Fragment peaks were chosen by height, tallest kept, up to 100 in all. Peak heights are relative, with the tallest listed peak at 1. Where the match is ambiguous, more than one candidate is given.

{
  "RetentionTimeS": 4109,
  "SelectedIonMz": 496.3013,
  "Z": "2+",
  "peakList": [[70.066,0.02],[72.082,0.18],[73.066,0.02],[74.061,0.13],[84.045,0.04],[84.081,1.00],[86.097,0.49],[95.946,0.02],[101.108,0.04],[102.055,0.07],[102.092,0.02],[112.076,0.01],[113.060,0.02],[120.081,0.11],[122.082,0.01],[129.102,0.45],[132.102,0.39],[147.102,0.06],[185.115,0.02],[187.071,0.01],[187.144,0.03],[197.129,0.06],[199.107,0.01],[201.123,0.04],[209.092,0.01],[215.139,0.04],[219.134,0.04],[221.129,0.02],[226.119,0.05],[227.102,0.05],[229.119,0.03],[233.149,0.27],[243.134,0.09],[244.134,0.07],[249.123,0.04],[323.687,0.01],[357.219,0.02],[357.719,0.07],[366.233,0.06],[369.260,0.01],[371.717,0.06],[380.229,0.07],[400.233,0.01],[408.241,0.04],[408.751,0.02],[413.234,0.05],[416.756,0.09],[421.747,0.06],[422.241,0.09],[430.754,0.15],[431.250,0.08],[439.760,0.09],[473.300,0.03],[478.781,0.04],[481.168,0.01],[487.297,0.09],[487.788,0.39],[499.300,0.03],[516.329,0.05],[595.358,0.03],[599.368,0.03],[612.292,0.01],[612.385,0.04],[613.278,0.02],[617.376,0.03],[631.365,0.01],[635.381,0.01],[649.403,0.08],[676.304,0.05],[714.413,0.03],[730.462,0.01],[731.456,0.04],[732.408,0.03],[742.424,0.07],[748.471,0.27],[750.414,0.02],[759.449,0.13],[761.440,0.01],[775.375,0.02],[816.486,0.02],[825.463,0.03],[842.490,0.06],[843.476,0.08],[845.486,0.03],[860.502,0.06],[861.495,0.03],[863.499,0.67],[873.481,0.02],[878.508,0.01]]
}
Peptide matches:
- KDVRIFTL	99%
Elemental formula: C46H78N12O12; Calculated monoisotopic mass: 990.5862 Da; Bonds covered: 7 of 7; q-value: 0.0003; Organism: Homo sapiens
Peak assignments: Imm-K-NH3 at 84.081, y(7) at 863.499, Imm-L/I at 86.097, y(1) at 132.102, p-NH3++ at 487.788, y(2) at 233.149, y(6) at 748.471, Imm-V at 72.082, b(7)++ at 430.754, b(6) at 759.449, Imm-T at 74.061, Imm-F at 120.081, p-H2O++ at 487.297, b(7)-NH3++ at 422.241, y(5) at 649.403, b(7)-NH3 at 843.476, b(6)++ at 380.229, b(6)-NH3 at 742.424, b(6)-NH3++ at 371.717, b(7)-H2O++ at 421.747, b(7)-H2O at 842.490, b(7) at 860.502, int. VRIF at 516.329, b(2)-NH3 at 227.102, b(2)-H2O at 226.119, b(5) at 612.385, int. FT at 249.123, a(6) at 731.456, y(2)-H2O at 215.139, a(1) at 101.108, b(4) at 499.300, y(7)-H2O at 845.486, b(5)-NH3 at 595.358, int. FT-CO at 221.129, y(6)-H2O at 730.462, int. VRI at 369.260

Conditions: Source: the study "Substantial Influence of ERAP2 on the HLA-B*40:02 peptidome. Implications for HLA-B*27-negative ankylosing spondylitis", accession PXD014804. Derived from Homo sapiens. The study asks how the aminopeptidase ERAP2 shapes the peptide repertoire presented by HLA-B*40:02, an MHC class I allele linked to ankylosing spondylitis. HLA-B*40:02-bound peptides from wild-type and CRISPR ERAP2-knockout C1R-B*40:02 transfectant cells were compared by label-free quantitative LC-MS/MS, with three independent preparations per cell line. No protease step here; the peptides were measured undigested. Fragmentation by HCD; spectra measured on Q Exactive.